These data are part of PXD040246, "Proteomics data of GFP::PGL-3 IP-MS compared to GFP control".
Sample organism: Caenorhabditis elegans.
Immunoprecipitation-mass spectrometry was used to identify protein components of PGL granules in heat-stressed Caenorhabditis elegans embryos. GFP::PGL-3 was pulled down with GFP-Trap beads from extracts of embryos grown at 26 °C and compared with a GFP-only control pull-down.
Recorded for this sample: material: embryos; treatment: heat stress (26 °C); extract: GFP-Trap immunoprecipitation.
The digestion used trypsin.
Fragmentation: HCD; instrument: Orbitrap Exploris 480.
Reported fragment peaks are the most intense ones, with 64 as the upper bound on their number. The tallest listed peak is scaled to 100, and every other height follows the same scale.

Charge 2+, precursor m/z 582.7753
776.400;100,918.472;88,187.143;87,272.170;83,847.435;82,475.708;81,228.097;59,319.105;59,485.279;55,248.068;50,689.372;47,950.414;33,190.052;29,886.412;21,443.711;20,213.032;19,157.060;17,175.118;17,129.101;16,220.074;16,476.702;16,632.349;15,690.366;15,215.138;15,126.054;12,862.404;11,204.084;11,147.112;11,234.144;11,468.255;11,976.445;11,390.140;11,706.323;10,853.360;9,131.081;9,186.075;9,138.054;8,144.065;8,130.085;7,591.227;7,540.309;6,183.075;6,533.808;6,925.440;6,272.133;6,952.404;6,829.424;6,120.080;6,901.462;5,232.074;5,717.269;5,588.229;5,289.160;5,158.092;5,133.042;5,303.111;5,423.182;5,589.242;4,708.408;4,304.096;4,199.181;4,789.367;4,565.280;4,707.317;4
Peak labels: 147.11 [y1 +K], 234.14 [y2 +S], 706.32 [y6], 853.36 [y7 +M[+15.9949]], 950.41 [y8 +P], 475.71 [y8^2+], 215.14 [b2 +TI], 129.10 [y1-H2O], 130.09 [y1-NH3], 886.41 [y8-CH4SO], 443.71 [y8-CH4SO^2+], 187.14 [a2], 588.23 [int. PM[+15.9949]DLD], 717.27 [int. PM[+15.9949]DLDE]
Leading candidate: TIPM[+15.9949]DLDESK
Chance of being right: 0.98
Elemental formula: C48H81N11O20S
Error: -1.7 ppm
Backbone bonds with an ion: 5 of 9
Precursor neutral mass: 1163.536 Da
Order taken from the database: T1-I2, D5-E8